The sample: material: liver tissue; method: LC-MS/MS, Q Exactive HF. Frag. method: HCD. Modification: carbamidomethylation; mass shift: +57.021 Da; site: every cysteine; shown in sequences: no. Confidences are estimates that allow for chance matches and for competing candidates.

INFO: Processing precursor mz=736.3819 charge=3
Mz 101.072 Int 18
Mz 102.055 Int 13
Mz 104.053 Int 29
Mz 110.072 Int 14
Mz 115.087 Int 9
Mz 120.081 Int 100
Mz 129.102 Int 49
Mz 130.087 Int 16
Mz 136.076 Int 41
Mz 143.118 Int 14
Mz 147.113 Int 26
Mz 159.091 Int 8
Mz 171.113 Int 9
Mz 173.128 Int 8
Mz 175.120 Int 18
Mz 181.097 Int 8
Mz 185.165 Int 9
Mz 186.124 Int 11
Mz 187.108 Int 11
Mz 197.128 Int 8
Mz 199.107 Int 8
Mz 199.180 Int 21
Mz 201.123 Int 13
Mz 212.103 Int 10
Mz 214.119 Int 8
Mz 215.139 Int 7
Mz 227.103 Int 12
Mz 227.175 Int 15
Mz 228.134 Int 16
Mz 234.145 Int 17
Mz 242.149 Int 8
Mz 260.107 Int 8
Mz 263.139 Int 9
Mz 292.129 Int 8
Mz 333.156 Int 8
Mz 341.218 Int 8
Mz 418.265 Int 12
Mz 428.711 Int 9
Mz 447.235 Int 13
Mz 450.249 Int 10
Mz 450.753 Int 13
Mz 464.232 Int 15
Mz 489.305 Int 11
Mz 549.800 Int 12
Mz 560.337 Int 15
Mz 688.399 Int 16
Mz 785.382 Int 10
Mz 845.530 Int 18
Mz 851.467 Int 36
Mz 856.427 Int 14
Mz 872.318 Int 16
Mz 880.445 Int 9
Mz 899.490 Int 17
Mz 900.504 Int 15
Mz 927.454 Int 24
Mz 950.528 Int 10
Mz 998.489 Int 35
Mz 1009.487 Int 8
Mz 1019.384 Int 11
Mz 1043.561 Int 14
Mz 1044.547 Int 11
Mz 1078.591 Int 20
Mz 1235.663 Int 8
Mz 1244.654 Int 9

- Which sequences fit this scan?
  KNINADEAAAMGAVYQAAALSK, probable, 90%

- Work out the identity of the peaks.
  {"147.113": "y1", "234.145": "y2", "418.265": "y4", "489.305": "y5", "560.337": "y6", "688.399": "y7", "851.467": "y8", "950.528": "y9", "1078.591": "y11", "785.382": "b7", "856.427": "b8", "428.711": "b8 2+", "927.454": "b9", "464.232": "b9 2+", "998.489": "b10", "129.102": "y1-H2O", "130.087": "y1-NH3", "201.123": "y4-NH3 2+", "214.119": "int. AAA", "228.134": "int. GAV", "260.107": "int. AMG", "101.072": "Q immonium", "102.055": "E immonium", "104.053": "M immonium", "136.076": "Y immonium"}

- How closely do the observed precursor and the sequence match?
  The deviation from the calculated m/z of 736.3757 is +8.4 ppm.

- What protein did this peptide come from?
  Hypoxia up-regulated protein 1 (HYOU1, Q9Y4L1), residues 407 to 428.

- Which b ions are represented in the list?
  b7, b8, b9 and b10.

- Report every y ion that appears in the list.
  y1, y2, y4, y5, y6, y7, y8, y9 and y11.